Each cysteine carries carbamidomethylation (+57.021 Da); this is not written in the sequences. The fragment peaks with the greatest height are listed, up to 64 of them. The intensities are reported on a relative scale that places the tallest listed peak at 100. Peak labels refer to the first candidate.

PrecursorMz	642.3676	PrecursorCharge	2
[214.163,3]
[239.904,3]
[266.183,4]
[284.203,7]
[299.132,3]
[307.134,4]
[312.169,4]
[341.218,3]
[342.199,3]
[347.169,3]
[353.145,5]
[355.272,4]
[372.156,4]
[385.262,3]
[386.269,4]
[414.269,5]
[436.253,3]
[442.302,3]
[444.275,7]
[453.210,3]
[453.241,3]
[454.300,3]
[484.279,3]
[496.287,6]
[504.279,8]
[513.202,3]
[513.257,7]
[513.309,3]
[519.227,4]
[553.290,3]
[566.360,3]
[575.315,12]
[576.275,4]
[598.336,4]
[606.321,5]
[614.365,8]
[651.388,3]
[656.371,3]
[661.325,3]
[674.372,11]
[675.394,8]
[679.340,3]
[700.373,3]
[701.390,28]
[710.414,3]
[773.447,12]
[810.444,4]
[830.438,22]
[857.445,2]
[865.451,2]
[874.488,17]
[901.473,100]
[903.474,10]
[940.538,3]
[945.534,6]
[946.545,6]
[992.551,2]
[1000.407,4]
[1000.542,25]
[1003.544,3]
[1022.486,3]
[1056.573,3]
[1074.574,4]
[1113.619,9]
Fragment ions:
385.262 y3
513.309 y4
614.365 y5
701.390 y6
830.438 y7
901.473 y8
1000.542 y9
1113.619 y10
454.300 b5
496.287 y4-NH3
342.199 y6-H2O 2+
598.336 y11-NH3 2+
266.183 b3-H2O
Proposed sequence: AVLVAESTQPIR
Posterior probability: 99%
Runners-up: none in contention
Elemental formula: C56H98N16O18 | Calculated monoisotopic mass: 1282.7245 Da | Precursor error: -3.0 ppm | Share of listed intensity explained: 48% | Cleavages seen: 8 of 11 | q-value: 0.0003 | Taxon: Mus musculus | Precursor neutral mass: 1282.721 Da | Stretches of unproven order: A1-V2, P10-R12

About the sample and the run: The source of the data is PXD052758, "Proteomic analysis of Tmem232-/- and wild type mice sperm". The sample analysed here came from Mus musculus. The sample: material: sperm from caudal epididymis; time: 8 weeks old; multiplexed genotypes: Tmem232 knockout and wild type. Enzymatic digestion was performed using trypsin. MS used: timsTOF Pro. Note that fragments of known charge are reported as if singly charged.